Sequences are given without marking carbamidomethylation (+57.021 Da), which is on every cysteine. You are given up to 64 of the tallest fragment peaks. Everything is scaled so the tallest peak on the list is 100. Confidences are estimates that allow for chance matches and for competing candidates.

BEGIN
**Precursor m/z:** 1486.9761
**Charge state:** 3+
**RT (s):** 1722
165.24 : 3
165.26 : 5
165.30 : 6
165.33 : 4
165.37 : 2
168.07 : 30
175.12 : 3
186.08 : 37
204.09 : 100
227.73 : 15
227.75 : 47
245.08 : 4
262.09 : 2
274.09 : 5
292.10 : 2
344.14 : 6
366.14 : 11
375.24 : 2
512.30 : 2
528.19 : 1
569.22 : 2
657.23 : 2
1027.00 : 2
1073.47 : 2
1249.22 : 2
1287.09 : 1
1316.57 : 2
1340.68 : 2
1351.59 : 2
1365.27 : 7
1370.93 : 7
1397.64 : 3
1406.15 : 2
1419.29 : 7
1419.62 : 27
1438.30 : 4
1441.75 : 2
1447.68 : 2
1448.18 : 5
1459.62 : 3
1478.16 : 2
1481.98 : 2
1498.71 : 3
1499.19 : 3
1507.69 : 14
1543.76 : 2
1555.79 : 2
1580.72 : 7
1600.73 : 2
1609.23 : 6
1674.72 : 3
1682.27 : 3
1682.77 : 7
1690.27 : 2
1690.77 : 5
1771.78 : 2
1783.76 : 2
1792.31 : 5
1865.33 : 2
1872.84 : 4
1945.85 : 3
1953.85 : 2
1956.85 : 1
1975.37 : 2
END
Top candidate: EDVVFTCQVEHDSQPAITENHTVR, glycosylated (about 1648 Da of glycan, composition uncertain)
Match confidence: 0.90
Measured neutral mass: 4457.906 Da
Assignments:
204.09,HexNAc oxonium
186.08,HexNAc-H2O oxonium
168.07,HexNAc-2H2O oxonium
1507.69,Y1++
366.14,HexHexNAc oxonium
1580.72,Y1+Fuc++
1682.77,Y2+Fuc++ 13C
1609.23,Y2++
344.14,b3+
1690.77,Y3++ 13C
245.08,b2+
1459.62,b12+
1674.72,b14+
175.12,y1+
1682.27,Y2+Fuc++
512.30,y4+
1771.78,b15+
1406.15,Y0++
375.24,y3+
1690.27,Y3++
262.09,internal TC
528.19,Hex2HexNAc oxonium

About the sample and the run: Digestion enzyme: trypsin. Precursor fragmentation: HCD.